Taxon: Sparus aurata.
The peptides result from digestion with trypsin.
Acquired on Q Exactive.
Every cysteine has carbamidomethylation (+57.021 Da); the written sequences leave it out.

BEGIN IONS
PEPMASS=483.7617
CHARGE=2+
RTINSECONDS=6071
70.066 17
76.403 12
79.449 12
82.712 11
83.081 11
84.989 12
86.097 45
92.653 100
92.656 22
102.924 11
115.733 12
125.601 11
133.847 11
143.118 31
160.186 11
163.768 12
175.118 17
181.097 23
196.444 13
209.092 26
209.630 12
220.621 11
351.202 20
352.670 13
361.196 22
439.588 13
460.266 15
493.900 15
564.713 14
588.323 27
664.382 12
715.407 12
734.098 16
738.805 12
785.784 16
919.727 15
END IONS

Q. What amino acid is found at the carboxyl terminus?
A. Arginine (R)

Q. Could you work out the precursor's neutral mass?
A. M = (m/z − 1.00728) × 2 = 965.509 Da.

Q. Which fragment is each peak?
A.
mz,ion
175.118,y1 +R
361.196,y2 +W
460.266,y3 +V
588.323,y4 +Q
351.202,y5 2+ +L
209.092,b2 +(pyro)-QP
181.097,a2
70.066,imm. P
86.097,imm. L/I

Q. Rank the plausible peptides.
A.
- (pyro)-QPGLQVWR	99%

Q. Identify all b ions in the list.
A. b2.

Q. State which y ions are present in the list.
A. y1, y2, y3, y4 and y5.

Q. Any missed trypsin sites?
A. Count: 0.

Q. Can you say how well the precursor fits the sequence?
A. We calculate m/z 483.7614, so the error is +0.6 ppm.